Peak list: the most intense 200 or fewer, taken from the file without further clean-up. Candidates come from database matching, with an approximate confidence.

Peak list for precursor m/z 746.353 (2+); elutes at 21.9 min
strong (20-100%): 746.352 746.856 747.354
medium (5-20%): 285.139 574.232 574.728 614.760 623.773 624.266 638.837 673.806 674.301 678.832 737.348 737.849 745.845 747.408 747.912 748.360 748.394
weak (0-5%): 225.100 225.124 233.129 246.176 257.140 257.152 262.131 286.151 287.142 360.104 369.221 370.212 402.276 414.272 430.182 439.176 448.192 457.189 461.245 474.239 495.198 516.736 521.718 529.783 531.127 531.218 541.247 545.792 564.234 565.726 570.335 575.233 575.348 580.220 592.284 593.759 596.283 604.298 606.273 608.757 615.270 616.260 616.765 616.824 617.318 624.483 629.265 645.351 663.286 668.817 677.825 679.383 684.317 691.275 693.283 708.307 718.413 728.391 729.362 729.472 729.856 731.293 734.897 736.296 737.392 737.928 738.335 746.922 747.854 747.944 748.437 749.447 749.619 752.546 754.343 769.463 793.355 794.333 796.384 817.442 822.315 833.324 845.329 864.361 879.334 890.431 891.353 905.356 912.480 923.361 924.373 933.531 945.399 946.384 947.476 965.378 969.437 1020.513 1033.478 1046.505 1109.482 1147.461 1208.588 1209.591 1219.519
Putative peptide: HFYDQMTHSVVK
P(correct): 99%
Modifications: none; Molecular formula: C67H98N18O19S; Calculated mass: 1490.6976 Da; Share of listed intensity explained: 54%; Bond coverage: 8 of 11; Neutral mass: 1490.691 Da; Residues the ladder does not order: D4-Q5, H8-S9, V11-K12
Fragment ions: 746.352 p(2+) | 746.856 p(2+) 13C | 747.354 p(2+) 13C2 | 614.760 b10-18(2+) | 285.139 b2 | 574.232 b9(2+) | 737.849 p-17(2+) | 623.773 b10(2+) | 574.728 b9(2+) 13C | 737.348 p-18(2+) | 575.233 b9(2+) 13C2 | 565.726 b9-17(2+) | 663.286 a5 | 604.298 y10(2+) | 257.140 a2 | 668.817 y11-18(2+) | 430.182 b3-18 | 246.176 y2 | 521.718 b8-18(2+) | 747.854 p(2+) 13C3 | 691.275 b5 | 923.361 b7 | 448.192 b3 | 677.825 y11(2+) | 924.373 b7 13C | 414.272 y4-18 | 822.315 b6 | 905.356 b7-18 | 1147.461 b9

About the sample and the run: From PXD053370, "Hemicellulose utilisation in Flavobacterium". This sample is of Flavobacterium sp. F52 origin. The protease here was trypsin. Instrument used: Orbitrap Fusion.